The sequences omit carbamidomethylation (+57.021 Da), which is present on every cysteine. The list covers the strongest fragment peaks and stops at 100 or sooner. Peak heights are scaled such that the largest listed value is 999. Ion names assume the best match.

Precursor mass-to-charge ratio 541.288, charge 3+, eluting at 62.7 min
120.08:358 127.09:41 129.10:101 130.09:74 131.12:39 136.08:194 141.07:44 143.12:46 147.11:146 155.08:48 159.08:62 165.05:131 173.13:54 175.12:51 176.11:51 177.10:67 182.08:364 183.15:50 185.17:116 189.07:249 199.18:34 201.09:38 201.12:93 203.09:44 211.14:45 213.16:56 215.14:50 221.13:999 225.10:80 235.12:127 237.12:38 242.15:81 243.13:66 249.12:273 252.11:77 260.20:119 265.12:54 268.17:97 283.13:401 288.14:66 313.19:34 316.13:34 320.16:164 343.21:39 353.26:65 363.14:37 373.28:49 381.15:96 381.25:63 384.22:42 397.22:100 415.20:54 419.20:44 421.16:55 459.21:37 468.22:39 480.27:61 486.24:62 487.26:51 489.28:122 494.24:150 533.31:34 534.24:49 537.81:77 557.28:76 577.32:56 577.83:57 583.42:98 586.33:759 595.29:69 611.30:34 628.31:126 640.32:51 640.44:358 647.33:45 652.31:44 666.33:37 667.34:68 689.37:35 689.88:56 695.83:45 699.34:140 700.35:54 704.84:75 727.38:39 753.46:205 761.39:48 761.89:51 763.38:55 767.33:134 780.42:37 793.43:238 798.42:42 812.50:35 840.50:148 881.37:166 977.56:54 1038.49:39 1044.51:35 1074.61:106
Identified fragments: 120.08 [F immonium]; 175.12 [y1]; 221.13 [a2]; 249.12 [b2]; 320.16 [b3]; 343.21 [y3]; 419.20 [internal PPHS]; 480.27 [y9-H2O 2+]; 489.28 [y9 2+]; 537.81 [y10 2+]; 577.32 [y11-H2O 2+]; 577.83 [y11-H2O 2+ iso1]; 586.33 [y11 2+]; 753.46 [y7]; 840.50 [y8]; 977.56 [y9]; 1074.61 [y10]
Peptide call: TFAMPPHSPSLIAPR
ID confidence: 0.99
Theoretical neutral mass: 1620.8446 Da | Bonds covered: 9 of 14 | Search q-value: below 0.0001 | Protein match: Intercellular adhesion molecule 5 (Icam5, Q60625) | Position in protein: 223-237 | Taxon: Mus musculus | Observed mass: 1620.842 Da

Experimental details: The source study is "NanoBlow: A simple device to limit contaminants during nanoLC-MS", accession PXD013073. Organism(s): Mus musculus. Digestion: trypsin. The peptide ions were fragmented by HCD; the mass spectrometer was Q Exactive.